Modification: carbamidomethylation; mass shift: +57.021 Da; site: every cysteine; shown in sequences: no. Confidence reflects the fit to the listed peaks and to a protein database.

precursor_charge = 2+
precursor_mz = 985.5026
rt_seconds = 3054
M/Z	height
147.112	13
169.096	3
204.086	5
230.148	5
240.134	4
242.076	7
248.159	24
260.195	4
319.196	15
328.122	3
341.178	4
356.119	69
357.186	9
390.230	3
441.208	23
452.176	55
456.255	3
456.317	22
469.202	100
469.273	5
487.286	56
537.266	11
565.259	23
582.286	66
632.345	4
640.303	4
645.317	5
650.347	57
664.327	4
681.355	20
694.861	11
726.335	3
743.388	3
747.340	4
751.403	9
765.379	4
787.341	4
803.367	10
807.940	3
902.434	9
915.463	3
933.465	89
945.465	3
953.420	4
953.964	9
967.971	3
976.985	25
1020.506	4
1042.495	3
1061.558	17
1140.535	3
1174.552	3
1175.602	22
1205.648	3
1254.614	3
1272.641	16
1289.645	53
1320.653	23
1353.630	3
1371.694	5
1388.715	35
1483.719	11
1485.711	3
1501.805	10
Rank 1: SN[Ammonia-loss]GNLLVNNKPADYPAATK
Chance of being right: 65%
Also possible: SNGN[Ammonia-loss]LLVNNKPADYPAATK 10%
Peaks accounted for, assuming the first: 147.112 (y1), 169.096 (internal-PA), 230.148 (y2-H2O), 240.134 (internal-PAA), 242.076 (b3), 248.159 (y2), 319.196 (y3), 328.122 (a4), 356.119 (b4), 357.186 (internal-NNK), 390.230 (y4), 441.208 (a5), 452.176 (b5-NH3), 456.255 (internal-VNNK), 469.202 (b5), 469.273 (y5-H2O), 487.286 (y5), 565.259 (b6-NH3), 582.286 (b6), 632.345 (y6-H2O), 645.317 (y12²⁺), 650.347 (y6), 664.327 (b7-NH3), 681.355 (b7), 694.861 (y13²⁺), 751.403 (y14²⁺), 765.379 (y7), 807.940 (y15²⁺), 915.463 (y9-H2O), 933.465 (y9), 976.985 (p-NH3²⁺), 1020.506 (b10-NH3), 1061.558 (y10), 1175.602 (y11), 1289.645 (y12), 1320.653 (b13), 1371.694 (y13-NH3), 1388.715 (y13), 1483.719 (b14), 1501.805 (y14)

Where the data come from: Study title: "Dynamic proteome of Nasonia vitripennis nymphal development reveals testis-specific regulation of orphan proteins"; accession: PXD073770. The sample originates from Nasonia vitripennis. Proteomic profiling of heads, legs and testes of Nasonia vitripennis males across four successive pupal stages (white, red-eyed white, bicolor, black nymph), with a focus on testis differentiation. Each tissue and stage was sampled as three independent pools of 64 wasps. The sample was digested using trypsin. Measured on Q Exactive HF.